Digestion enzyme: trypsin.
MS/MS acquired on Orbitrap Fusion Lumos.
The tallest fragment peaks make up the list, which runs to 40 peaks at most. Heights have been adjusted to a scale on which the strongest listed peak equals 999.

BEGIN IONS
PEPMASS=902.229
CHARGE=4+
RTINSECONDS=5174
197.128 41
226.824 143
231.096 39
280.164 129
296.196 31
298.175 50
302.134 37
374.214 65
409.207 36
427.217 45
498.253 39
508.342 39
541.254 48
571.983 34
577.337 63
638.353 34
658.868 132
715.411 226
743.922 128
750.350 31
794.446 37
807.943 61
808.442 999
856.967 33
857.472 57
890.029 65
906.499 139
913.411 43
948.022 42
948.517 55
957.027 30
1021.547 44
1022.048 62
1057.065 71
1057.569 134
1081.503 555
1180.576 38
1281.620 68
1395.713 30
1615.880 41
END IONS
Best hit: [TMTpro]-K[TMTpro]TAEDYLGEPVTEAVITVPAYFNDAQR (confident)
Elemental formula: C150[13C]14H255N35[15N]4O51
Calculated mass: 3604.8910 Da
Explained intensity: 87%
Bond coverage: 16 of 26
Order taken from the database: K1-D5, V15-I16, P19-A20, F22-D24, A25-R27
Interpreted peaks: 808.442: b9²⁺; 1081.503: y9; 715.411: b7²⁺; 906.499: b11²⁺; 1057.569: b14²⁺ M+1; 658.868: b6²⁺; 280.164: internal PVT-H2O; 743.922: b8²⁺; 1057.065: b14²⁺; 1281.620: y11; 374.214: y3; 577.337: b5²⁺; 1022.048: b13²⁺ M+1; 857.472: b10²⁺ M+1; 948.517: b12-NH3²⁺; 298.175: internal PVT; 541.254: y9²⁺; 427.217: internal EPVT; 1021.547: b13²⁺; 913.411: y7; 948.022: b12-H2O²⁺; 1615.880: b9; 197.128: internal PV; 231.096: internal TE; 498.253: internal PVTEA; 1180.576: y10; 302.134: internal TAE; 856.967: b10²⁺; 750.350: y6; 957.027: b12²⁺